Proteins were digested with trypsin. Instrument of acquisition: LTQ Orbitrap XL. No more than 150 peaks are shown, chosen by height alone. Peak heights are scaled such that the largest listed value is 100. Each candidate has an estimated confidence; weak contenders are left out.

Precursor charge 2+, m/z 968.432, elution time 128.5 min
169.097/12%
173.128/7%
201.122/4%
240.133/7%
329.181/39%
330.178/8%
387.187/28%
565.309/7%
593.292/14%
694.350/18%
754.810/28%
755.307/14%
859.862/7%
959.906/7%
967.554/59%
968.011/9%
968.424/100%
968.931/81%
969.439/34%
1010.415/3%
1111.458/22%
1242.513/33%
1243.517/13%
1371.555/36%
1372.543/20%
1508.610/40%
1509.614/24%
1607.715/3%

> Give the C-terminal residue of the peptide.
That is arginine (R).

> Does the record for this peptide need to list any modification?
None to report.

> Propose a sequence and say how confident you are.
1) TVQVHEMTMNGDVMGMR	99%

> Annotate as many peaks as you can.
593.292,y5
1010.415,y9
1111.458,y10
1242.513,y11
1371.555,y12
1508.610,y13
754.810,y13^2
201.122,b2
329.181,b3
565.309,b5
694.350,b6
859.862,y15-NH3^2
173.128,a2
959.906,p-NH3^2
968.424,p^2
755.307,y13^2 iso1
968.931,p^2 iso1
969.439,p^2 iso2
1243.517,y11 iso1
1509.614,y13 iso1

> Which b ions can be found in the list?
b2, b3, b5 and b6.

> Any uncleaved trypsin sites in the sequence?
No site was missed.

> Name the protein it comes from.
Transporter (PP_2380, Q88KB0), residues 67 to 83.